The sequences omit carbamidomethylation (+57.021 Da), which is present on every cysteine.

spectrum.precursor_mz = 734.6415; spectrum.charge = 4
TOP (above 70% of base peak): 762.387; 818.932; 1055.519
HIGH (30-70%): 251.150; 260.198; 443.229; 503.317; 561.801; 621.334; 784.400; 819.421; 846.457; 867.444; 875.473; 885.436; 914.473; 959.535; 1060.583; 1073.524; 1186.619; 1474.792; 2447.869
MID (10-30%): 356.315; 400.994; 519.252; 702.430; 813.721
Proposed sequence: IHLQEYTSTLLLNGYETLDDLKDIK (confidence 99%)
Formula: C132H211N31O44
Cleavages seen: 13 of 24
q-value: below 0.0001
Measured neutral mass: 2934.537 Da
Marked peaks: b2 = 251.150 | y2 = 260.198 | b7(2+) = 443.229 | y4 = 503.317 | b5 = 621.334 | y13(2+) = 762.387 | b6 = 784.400 | y14(2+) = 818.932 | y7 = 846.457 | b7-18 = 867.444 | y15(2+) = 875.473 | b7 = 885.436 | y8 = 959.535 | b9-18 = 1055.519 | y9 = 1060.583 | b9 = 1073.524 | b10 = 1186.619

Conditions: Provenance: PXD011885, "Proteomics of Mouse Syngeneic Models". Sample source (organism): Mus musculus. Sample conditions: strain: EL4; tumor type: T cell lymphoma; extract: membrane-enriched fraction. The digestion used trypsin. Acquired on Q Exactive with HCD.